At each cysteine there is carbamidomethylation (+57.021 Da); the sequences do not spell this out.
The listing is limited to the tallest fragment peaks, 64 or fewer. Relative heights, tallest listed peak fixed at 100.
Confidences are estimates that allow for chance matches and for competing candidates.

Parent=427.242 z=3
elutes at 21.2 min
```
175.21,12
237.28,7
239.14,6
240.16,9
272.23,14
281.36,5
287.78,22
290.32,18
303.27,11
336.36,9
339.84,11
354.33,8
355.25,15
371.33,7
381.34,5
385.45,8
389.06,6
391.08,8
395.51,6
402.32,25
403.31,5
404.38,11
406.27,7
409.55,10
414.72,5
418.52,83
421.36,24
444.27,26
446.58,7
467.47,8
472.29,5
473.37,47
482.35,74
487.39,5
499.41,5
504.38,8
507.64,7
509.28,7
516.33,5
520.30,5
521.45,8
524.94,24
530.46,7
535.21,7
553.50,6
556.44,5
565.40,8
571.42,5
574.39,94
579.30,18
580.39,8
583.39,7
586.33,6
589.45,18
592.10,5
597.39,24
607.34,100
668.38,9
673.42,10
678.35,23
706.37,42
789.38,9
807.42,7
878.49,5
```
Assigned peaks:
- 175.21: y1
- 303.27: y2
- 402.32: y3
- 473.37: y4
- 237.28: y4²⁺
- 574.39: y5
- 287.78: y5²⁺
- 673.42: y6
- 418.52: y7²⁺
- 444.27: b4
- 607.34: b5
- 706.37: b6
- 807.42: b7
- 404.38: b7²⁺
- 878.49: b8
- 553.50: b10²⁺
- 556.44: y5-H2O
- 240.16: b2-H2O
- 421.36: parent-H2O³⁺
- 403.31: y3+i
Top candidate: TRGEYVTAVKR
Est. probability: 0.99
Formula: C55H94N18O17
Explained intensity: 54%
Bond coverage: 7 of 10
Observed mass: 1278.704 Da
Order not shown by the fragments: T1-E4

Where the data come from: Sample conditions: run type: fraction series; organism: Candidatus Nanohaloarchaeum antarcticus with Halorubrum lacusprofundi (enrichment co-culture); material: cells (whole cell protein extract); extract: SDS-PAGE gel slice, in-gel trypsin digest; fraction: gel slice below 52 kDa. Proteins were proteolysed with trypsin. Run on Orbitrap Fusion Lumos. Fragments were measured at unit resolution, so match them within 0.5 m/z.